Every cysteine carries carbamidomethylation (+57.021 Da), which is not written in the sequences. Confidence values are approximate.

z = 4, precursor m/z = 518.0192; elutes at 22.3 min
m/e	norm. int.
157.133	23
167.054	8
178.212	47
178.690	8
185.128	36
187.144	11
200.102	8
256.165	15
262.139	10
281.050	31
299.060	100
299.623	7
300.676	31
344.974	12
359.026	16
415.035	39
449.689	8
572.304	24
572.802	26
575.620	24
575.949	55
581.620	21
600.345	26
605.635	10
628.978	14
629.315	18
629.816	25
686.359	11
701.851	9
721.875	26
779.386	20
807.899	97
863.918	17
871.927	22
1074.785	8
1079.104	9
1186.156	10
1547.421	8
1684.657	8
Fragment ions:
mz,ion
157.133,a2
185.128,b2
200.102,int(AQ)
256.165,b3
300.676,y6 2+
572.304,y10 2+
572.802,y10 2+ 13C
575.620,b17 3+
581.620,y16 3+
600.345,y6
628.978,y18 3+
629.315,y18 3+ 13C
629.816,y11 2+
686.359,y12 2+
721.875,y13 2+
779.386,y14 2+
807.899,y15 2+
871.927,y16 2+
Top hit: LAAAQGDAIDSRYHPSAAVR - secure
Modified residues: none | Error: +1.3 ppm | Explained intensity: 52% | Bonds covered: 11 of 19 | Order not fixed by the main ion series: L1-A2, S11-H14, P15-A17, A18-R20

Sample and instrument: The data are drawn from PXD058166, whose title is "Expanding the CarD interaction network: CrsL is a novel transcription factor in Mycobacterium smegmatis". The sample was obtained from Mycolicibacterium smegmatis. Anti-FLAG M2 resin immunoprecipitation from lysates, elution with 3x FLAG peptide, tryptic digestion; nanoLC on Acclaim PepMap100 50 cm column coupled to Orbitrap Fusion Lumos, label-free. Conditions of this sample: material: cells; genotype: wild type (untagged); time: exponential phase (6 h); medium: Middlebrook 7H9 with 0.2% glycerol and 0.05% Tween 80; extract: anti-FLAG immunoprecipitation eluate. The digestion used trypsin. These are HCD spectra acquired on Orbitrap Fusion Lumos.